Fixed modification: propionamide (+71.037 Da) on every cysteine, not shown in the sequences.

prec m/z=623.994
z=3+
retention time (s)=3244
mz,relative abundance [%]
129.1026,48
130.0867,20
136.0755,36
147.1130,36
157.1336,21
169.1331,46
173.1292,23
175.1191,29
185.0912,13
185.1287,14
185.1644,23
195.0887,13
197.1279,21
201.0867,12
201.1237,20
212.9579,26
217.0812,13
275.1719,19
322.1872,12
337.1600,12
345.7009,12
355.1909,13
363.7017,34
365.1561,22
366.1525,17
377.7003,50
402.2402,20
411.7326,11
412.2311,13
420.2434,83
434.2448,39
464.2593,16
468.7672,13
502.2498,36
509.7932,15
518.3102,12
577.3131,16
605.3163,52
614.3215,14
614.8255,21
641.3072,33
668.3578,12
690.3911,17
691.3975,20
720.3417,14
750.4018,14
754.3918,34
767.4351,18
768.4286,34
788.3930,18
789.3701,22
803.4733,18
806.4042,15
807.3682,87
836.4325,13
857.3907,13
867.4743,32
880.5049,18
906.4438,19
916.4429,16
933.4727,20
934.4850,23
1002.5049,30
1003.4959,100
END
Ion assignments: 147.1130 = y1, 605.3163 = y5, 720.3417 = y6, 807.3682 = y7, 906.4438 = y8, 1003.4959 = y9, 502.2498 = y9++, 641.3072 = b5, 754.3918 = b6, 377.7003 = b6++, 867.4743 = b7, 434.2448 = b7++, 129.1026 = y1-H2O, 130.0867 = y1-NH3, 789.3701 = y7-H2O, 577.3131 = b5-CH4SO, 690.3911 = b6-CH4SO, 803.4733 = b7-CH4SO
What it could be:
- LKDHM[Oxidation]LIPVSN[Deamidated]SELEK (strong, 95%)
Monoisotopic mass: 1868.9554 Da | From protein: N(G),N(G)-dimethylarginine dimethylaminohydrolase 1 (DDAH1, P56965) | Organism: Bos taurus

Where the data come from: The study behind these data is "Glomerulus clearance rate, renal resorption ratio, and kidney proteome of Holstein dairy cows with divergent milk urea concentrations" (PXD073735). Sampled organism(s): Bos taurus. Conditions of this sample: strain: German Holstein; material: kidney cortex and medulla; medium: total mixed ration, 15% crude protein. The protease used was trypsin. MS/MS acquired on Q Exactive HF.